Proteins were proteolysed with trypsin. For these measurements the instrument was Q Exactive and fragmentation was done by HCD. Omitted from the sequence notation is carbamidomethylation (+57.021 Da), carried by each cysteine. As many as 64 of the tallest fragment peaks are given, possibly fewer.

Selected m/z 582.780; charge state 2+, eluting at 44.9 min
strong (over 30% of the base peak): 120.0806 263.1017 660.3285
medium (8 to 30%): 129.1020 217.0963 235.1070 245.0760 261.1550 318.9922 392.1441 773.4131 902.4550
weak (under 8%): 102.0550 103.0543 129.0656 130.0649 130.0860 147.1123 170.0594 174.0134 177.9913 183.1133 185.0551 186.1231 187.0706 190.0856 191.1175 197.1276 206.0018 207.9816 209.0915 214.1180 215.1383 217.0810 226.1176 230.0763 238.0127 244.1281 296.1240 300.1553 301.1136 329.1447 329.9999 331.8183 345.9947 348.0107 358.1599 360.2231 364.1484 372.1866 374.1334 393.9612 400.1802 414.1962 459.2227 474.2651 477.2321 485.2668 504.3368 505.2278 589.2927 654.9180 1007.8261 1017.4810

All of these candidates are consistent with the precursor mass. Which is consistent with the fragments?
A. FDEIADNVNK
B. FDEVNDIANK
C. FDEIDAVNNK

Best fit: A
Matched b and y ions: 12 for A, 7 for B and 10 for C.

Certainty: very high, 99%
Annotation: 102.0550 imm E, 120.0806 imm F, 129.1020 y_1-18, 130.0860 y_1-17, 147.1123 y_1, 186.1231 int. NV-28, 187.0706 int. AD, 214.1180 int. NV, 217.0810 int. DE-28, 230.0763 int. DN, 235.1070 a_2, 244.1281 y_2-17, 245.0760 int. DE, 261.1550 y_2, 263.1017 b_2, 300.1553 int. IAD, 301.1136 int. ADN, 329.1447 int. DNV, 358.1599 int. DEI, 360.2231 y_3, 364.1484 a_3, 374.1334 b_3-18, 392.1441 b_3, 400.1802 int. ADNV, 414.1962 int. IADN, 474.2651 y_4, 477.2321 a_4, 505.2278 b_4, 589.2927 y_5, 660.3285 y_6, 773.4131 y_7, 902.4550 y_8, 1017.4810 y_9